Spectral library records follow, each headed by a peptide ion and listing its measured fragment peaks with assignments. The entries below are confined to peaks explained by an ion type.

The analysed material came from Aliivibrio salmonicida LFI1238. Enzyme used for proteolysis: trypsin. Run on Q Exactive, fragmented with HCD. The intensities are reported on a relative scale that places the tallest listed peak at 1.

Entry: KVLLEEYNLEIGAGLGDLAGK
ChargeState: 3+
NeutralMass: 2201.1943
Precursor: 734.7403
MZ: [858.468, 730.409, 560.304, 989.531, 1231.658, 275.171, 204.134, 388.255, 971.552, 801.446, 1102.616, 243.134, 673.388, 215.139, 712.425, 171.113, 286.140, 454.339, 278.113, 875.490, 357.177, 583.381, 503.282, 228.134, 201.123, 186.124, 341.255, 343.161, 242.150, 299.171, 1100.595, 200.139, 227.175, 229.118, 551.811, 1214.639, 199.180, 213.160, 185.165, 259.092, 407.156, 185.128, 389.146, 186.087]
rel_int: [1.000, 0.659, 0.637, 0.459, 0.424, 0.342, 0.323, 0.323, 0.308, 0.269, 0.257, 0.210, 0.180, 0.166, 0.162, 0.157, 0.148, 0.144, 0.142, 0.134, 0.127, 0.123, 0.112, 0.112, 0.109, 0.107, 0.094, 0.089, 0.088, 0.086, 0.084, 0.081, 0.080, 0.075, 0.072, 0.072, 0.071, 0.067, 0.066, 0.063, 0.062, 0.062, 0.061, 0.061]
assignment: ["y10", "y8", "y6", "b8", "b10", "y3", "y2", "y4", "y11", "y9", "b9", "internal-LE", "y7", "internal-LE-CO", "b6", "internal-IG", "internal-LGD", "b4", "internal-YN", "b7", "internal-NLE", "b5", "y5", "internal-NL", "internal-DL-CO", "y2-H2O", "b3", "internal-GLGD", "internal-IGA", "internal-IGAG", "y12", "internal-NL-CO", "internal-LL", "internal-DL", "b9^2", "b10-NH3", "internal-LL-CO", "internal-VL", "internal-VL-CO", "internal-EE", "internal-EYN", "internal-LA", "internal-EYN-H2O", "internal-GAG"]
Probability: 99%

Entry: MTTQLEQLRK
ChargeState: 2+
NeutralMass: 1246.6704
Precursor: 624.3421
MZ: [129.102, 673.399, 786.486, 104.053, 233.095, 205.101, 230.113, 147.113, 508.300, 544.357, 215.085, 1015.588, 130.086, 316.133, 101.071, 914.540, 303.214, 449.262, 102.055, 558.821, 185.092, 212.103, 203.103, 457.775, 448.769, 416.297]
rel_int: [1.000, 0.780, 0.736, 0.694, 0.624, 0.612, 0.555, 0.507, 0.467, 0.429, 0.409, 0.319, 0.314, 0.304, 0.271, 0.270, 0.248, 0.244, 0.231, 0.220, 0.199, 0.105, 0.097, 0.091, 0.089, 0.083]
assignment: ["y1-H2O", "y5", "y6", "M immonium", "b2", "a2", "internal-TQ", "y1", "y8^2", "y4", "b2-H2O", "y8", "y1-NH3", "b3-H2O", "Q immonium", "y7", "y2", "y7-NH3^2", "E immonium", "y9^2", "internal-TT-H2O", "internal-TQ-H2O", "internal-TT", "y7^2", "y7-H2O^2", "y3"]
Probability: 99%

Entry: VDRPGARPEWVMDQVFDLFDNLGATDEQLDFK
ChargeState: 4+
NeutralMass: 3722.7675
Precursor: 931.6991
MZ: [999.978, 1123.526, 755.367, 819.396, 868.930, 995.467, 1056.520, 294.181, 1188.070, 1244.589, 942.966, 409.208, 894.419, 1187.568, 1066.504, 942.463, 867.756, 697.853, 522.293, 779.394, 632.336, 371.205, 1236.606, 1130.055, 376.187]
rel_int: [1.000, 0.885, 0.590, 0.508, 0.416, 0.371, 0.364, 0.312, 0.307, 0.217, 0.210, 0.207, 0.174, 0.169, 0.168, 0.167, 0.160, 0.141, 0.136, 0.126, 0.117, 0.115, 0.114, 0.113, 0.103]
assignment: ["b17^2", "y10", "b13^2", "b14^2", "b15^2", "y8", "b18^2", "y2", "b20^2 M+1", "b21^2", "b16^2 M+1", "y3", "y7", "b20^2", "y9", "b16^2", "b22^3", "b12^2", "y4", "y6", "b11^2", "b3", "y11", "b19^2", "internal-FDL"]
Probability: 99%